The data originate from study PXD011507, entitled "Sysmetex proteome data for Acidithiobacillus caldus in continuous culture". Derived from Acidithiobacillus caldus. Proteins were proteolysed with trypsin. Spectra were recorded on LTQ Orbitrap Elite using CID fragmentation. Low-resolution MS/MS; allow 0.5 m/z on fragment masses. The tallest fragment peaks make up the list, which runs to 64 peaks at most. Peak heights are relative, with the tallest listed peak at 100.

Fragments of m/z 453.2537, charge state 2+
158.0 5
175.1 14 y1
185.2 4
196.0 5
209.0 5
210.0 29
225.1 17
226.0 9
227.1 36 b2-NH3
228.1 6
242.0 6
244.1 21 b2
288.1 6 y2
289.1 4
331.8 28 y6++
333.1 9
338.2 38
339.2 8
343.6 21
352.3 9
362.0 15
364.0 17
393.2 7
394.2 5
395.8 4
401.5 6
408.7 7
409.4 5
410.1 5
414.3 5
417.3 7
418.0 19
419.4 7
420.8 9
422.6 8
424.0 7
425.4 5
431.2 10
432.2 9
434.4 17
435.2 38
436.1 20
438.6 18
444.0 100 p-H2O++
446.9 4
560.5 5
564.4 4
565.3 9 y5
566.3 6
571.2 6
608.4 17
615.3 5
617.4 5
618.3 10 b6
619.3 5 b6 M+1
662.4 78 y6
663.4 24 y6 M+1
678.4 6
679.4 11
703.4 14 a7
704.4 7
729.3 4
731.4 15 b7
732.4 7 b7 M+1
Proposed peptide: SRPGGYLR [secure, 98%]
Calculated mass: 904.4879 Da; Precursor error: +5.5 ppm; Bonds covered: 4 of 7; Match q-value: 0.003; Source protein: Large ribosomal subunit protein bL17 (rplQ, A0A1E7YTW0); Protein positions: 89-96; Taxon: Acidithiobacillus caldus; Order taken from the database: S1-R2, G4-Y6